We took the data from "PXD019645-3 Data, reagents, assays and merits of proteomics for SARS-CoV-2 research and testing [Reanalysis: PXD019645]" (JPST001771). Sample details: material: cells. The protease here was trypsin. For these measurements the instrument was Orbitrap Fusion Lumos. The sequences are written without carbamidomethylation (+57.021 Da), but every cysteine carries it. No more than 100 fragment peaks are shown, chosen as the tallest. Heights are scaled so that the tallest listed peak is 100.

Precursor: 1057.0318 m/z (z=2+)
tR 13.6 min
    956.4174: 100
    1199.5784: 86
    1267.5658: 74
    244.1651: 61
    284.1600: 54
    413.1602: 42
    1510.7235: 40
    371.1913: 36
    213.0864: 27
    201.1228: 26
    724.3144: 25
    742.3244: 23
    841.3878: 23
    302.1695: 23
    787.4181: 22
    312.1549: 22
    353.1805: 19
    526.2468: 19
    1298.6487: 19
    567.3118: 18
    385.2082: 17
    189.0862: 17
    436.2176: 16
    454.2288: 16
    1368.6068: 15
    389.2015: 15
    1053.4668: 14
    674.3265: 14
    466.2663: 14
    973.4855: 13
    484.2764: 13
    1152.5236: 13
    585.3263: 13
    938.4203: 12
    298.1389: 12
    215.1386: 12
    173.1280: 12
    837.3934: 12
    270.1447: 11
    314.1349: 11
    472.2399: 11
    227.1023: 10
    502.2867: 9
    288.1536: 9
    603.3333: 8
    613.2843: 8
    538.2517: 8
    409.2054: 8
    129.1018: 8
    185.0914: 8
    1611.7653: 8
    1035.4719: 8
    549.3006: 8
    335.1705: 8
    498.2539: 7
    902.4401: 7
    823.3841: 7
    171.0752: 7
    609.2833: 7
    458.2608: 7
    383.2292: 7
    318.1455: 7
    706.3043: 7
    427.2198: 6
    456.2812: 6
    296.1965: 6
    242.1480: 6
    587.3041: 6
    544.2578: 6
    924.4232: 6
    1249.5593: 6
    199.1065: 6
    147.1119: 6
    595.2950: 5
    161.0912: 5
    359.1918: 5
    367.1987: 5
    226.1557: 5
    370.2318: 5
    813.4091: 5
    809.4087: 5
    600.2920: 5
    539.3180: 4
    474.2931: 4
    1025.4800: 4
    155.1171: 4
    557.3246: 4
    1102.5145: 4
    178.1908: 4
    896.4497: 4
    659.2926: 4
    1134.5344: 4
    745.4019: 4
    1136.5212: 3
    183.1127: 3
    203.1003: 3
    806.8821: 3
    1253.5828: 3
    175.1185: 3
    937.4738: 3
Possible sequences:
* TSLSLTPDVPEADLSEVDPK: 99%
Formula: C91H149N21O36 | Calculated mass: 2112.0474 Da | Mass error: +0.8 ppm | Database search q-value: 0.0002 | Precursor neutral mass: 2112.049 Da
Assignments:
- y1, 147.1119
- y2, 244.1651
- y3, 359.1918
- y4, 458.2608
- y5, 587.3041
- y6, 674.3265
- y7, 787.4181
- y8, 902.4401
- y9, 973.4855
- y10, 1102.5145
- y11, 1199.5784
- y11^2, 600.2920
- y12, 1298.6487
- y14, 1510.7235
- y15, 1611.7653
- b2, 189.0862
- b3, 302.1695
- b4, 389.2015
- b5, 502.2867
- b6, 603.3333
- y1-H2O, 129.1018
- y2-H2O, 226.1557
- b2-H2O, 171.0752
- b3-H2O, 284.1600
- b4-H2O, 371.1913
- b5-H2O, 484.2764
- b6-H2O, 585.3263
- a2, 161.0912
- a5, 474.2931
- int(SLS-H2O), 270.1447
- int(SLS), 288.1536
- int(PEA), 298.1389
- int(PDV), 312.1549
- int(TPD), 314.1349
- int(PDVP), 409.2054
- int(LTPD), 427.2198
- int(PEADL), 526.2468
- int(PDVPE), 538.2517
- int(PDVPEA), 609.2833
- int(PEADLS), 613.2843